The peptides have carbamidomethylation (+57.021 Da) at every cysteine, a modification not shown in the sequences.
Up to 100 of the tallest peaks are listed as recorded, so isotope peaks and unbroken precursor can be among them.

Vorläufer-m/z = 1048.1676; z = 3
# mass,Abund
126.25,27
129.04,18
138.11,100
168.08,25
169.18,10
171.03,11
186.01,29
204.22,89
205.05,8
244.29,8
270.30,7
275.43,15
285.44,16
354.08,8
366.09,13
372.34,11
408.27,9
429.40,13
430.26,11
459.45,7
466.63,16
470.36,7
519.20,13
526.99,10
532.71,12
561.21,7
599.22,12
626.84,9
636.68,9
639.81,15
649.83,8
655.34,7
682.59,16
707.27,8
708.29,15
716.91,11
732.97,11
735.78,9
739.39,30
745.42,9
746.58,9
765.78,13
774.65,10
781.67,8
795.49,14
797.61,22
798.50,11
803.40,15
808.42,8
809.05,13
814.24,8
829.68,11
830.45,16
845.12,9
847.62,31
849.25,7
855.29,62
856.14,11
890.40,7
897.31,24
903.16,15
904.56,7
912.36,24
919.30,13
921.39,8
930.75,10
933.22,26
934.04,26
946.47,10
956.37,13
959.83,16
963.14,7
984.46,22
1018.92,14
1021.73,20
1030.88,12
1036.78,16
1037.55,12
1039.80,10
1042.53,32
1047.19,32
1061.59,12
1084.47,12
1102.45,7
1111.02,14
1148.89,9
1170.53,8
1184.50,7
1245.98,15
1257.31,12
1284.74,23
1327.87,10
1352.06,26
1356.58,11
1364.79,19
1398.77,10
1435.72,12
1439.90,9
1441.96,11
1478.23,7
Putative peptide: DGSPGGKGDRGENGSPGAPGAPGHPGPPGPVGPAGK
Estimated confidence: high, 90%
Modified residues: none; Precursor mass error: -5.3 ppm; Backbone bonds with an ion: 10 of 35; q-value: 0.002; Protein match: Collagen alpha-1(III) chain (COL3A1, P02461); Protein's organism: Homo sapiens; Order taken from the database: D1-K7, G8-R10, E12-G14, S15-P19, G20-P28, G29-V31, G35-K36
Identified fragments: y3^2 (138.11) | y2 (204.22) | parent-H2O^3 (1042.53) | b19^2 (847.62) | y26^3 (739.39) | b14 (1284.74) | b11 (984.46) | y8 (682.59) | y3 (275.43) | y5 (429.40) | b7 (599.22) | y4 (372.34)

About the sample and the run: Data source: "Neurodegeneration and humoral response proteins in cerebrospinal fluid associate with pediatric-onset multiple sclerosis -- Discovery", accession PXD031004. Source organism: Homo sapiens. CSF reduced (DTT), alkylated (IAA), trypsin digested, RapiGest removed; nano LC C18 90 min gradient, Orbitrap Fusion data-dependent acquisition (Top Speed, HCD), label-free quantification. Experimental condition: material: cerebrospinal fluid; time: first demyelinating attack. Proteins were subjected to digestion with trypsin. The measurements were made on Orbitrap Fusion. The fragment scans are low resolution (about ±0.5 m/z).